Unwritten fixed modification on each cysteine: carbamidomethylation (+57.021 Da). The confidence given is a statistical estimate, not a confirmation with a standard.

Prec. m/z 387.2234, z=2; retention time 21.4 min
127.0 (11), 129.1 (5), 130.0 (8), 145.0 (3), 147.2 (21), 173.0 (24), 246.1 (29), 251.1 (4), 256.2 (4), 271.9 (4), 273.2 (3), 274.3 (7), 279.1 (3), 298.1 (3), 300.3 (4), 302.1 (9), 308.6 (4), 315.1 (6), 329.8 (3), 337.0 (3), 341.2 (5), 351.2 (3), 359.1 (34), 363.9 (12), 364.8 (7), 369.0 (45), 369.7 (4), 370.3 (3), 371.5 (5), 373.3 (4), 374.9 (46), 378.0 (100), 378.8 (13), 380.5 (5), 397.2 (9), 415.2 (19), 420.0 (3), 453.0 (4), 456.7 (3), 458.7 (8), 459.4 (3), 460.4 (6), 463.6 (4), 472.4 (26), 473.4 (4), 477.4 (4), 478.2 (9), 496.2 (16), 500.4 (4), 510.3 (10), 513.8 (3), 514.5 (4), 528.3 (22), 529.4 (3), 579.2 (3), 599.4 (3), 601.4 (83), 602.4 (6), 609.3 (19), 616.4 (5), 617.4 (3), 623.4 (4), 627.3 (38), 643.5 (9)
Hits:
1) GDELIVK, probability 0.98
Modifications: none
Chemical formula: C34H60N8O12
Calculated monoisotopic mass: 772.4331 Da
Mass error: -1.1 ppm
Explained intensity: 60%
Observed mass: 772.432 Da
Identified fragments: 129.1 -> y1-H2O; 145.0 -> a2; 147.2 -> y1; 173.0 -> b2; 246.1 -> y2; 302.1 -> b3; 359.1 -> y3 or y6^2+; 378.0 -> parent-H2O^2+; 397.2 -> b4-H2O; 415.2 -> b4; 472.4 -> y4; 473.4 -> y4 13C; 510.3 -> b5-H2O; 528.3 -> b5; 529.4 -> b5 13C; 599.4 -> a6; 601.4 -> y5; 602.4 -> y5 13C; 609.3 -> b6-H2O; 627.3 -> b6

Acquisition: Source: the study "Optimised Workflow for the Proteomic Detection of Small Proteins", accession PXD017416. organism=Bacillus subtilis subsp. subtilis str. 168. Conditions of this sample: strain: 168 trp+; material: cells (intracellular proteins); extract: Lys-C digest; method: LTQ Orbitrap Elite, CID. Peptides were fragmented with CID. The fragment scans are low resolution (about ±0.5 m/z).